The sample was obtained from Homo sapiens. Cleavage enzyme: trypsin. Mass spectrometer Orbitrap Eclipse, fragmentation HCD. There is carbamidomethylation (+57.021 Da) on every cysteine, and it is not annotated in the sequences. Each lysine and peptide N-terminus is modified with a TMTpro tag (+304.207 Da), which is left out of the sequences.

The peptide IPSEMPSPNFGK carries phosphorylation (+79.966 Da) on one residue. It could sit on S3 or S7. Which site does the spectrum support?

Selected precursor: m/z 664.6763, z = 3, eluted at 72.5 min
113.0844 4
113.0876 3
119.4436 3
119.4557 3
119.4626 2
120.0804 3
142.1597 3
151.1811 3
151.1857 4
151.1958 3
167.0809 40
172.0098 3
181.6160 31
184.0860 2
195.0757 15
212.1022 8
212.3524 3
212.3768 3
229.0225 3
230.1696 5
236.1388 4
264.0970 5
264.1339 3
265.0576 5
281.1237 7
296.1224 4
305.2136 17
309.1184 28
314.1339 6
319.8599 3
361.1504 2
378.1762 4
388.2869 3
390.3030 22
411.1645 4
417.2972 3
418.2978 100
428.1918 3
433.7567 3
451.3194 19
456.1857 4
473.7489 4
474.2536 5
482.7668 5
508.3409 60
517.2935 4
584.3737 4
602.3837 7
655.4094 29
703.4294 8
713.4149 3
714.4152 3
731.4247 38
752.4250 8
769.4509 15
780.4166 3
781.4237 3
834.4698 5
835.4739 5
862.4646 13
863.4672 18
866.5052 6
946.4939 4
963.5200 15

The peptide is IPSEMPS[Phospho]PNFGK, with the modification on S7. Placement on S7 fits b3 at 602.3837, b4 at 731.4247 and b5 at 862.4646; placement on S3 does not.

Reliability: 0.99
Peak identities: 451.32 y1; 508.34 y2; 655.41 y3; 769.45 y4; 866.51 y5; 433.76 y5^2+; 418.30 b1; 602.38 b3; 731.42 b4; 862.46 b5; 752.43 y4-NH3; 584.37 b3-H2O; 713.41 b4-H2O; 390.30 a1; 703.43 a4; 834.47 a5; 212.10 internal PN; 265.06 internal PS[Phospho]; 296.12 internal PSE-H2O; 314.13 internal PSE; 120.08 immonium F; 305.21 cleaved tag